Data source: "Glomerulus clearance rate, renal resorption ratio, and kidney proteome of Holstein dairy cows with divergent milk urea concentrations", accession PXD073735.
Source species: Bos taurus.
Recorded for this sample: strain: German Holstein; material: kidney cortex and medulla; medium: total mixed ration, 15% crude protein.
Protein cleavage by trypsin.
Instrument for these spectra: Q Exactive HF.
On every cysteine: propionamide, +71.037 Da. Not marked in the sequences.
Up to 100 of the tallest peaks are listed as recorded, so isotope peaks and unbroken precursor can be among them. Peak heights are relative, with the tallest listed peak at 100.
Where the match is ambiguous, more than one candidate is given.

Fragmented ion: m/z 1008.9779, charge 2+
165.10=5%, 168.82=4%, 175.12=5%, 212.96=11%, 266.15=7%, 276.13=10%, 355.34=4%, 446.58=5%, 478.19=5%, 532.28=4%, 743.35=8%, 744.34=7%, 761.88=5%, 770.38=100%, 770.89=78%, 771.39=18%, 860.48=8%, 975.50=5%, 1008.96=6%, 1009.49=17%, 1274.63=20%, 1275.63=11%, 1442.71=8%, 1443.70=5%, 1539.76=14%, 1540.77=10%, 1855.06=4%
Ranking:
* FQSDPPAPSDDSIKIEDR (probable, 90%)
Mods: none
Formula: C86H133N23O33
Calculated mass: 2015.9436 Da
Error: -1.2 ppm
Intensity explained: 86%
Bonds covered: 8 of 17
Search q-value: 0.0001
Stretches of unproven order: F1-Q2, S3-D4, P6-A7, P8-D10, S12-K14, I15-D17
Peaks accounted for: [(175.12, "y(1)"), (266.15, "internal-PPA"), (276.13, "b(2)"), (478.19, "b(4)"), (532.28, "y(4)"), (743.35, "b(7)"), (744.34, "b(7) 13C"), (761.88, "y(14)-NH3^2+"), (770.38, "y(14)^2+"), (770.89, "y(14)^2+ 13C"), (771.39, "y(14)^2+ 13C2"), (860.48, "y(7)"), (975.50, "y(8)"), (1274.63, "y(11)"), (1275.63, "y(11) 13C"), (1442.71, "y(13)"), (1443.70, "y(13) 13C"), (1539.76, "y(14)"), (1540.77, "y(14) 13C")]